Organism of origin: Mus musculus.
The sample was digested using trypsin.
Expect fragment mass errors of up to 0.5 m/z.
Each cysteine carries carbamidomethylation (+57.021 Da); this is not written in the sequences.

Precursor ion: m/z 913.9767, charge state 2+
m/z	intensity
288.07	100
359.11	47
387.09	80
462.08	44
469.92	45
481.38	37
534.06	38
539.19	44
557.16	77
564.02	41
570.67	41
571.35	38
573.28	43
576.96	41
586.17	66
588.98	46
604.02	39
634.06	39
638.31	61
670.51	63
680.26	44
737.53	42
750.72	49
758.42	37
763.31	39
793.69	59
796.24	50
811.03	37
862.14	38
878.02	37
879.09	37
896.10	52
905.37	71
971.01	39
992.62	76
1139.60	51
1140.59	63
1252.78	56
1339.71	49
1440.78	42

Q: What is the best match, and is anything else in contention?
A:
- (ac)-MNVTSLFSFTSPAVKR: 99%

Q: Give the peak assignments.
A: 288.07: b2 | 359.11: a3 | 387.09: b3 | 557.16: b5-H2O | 670.51: y12++ | 758.42: y7 | 992.62: y9 | 1139.60: y10 | 1252.78: y11 | 1339.71: y12 | 1440.78: y13

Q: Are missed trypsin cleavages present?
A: The sequence shows 1: after K15.

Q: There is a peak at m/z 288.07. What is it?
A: The peak at m/z 288.07 belongs to b2, i.e. the first 2 residues (MN), charge 1+.

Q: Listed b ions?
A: b2 and b3.

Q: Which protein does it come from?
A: Mothers against decapentaplegic homolog 1 (Smad1, P70340), residues 1 to 16; the same sequence is also encoded elsewhere (other genes: 2).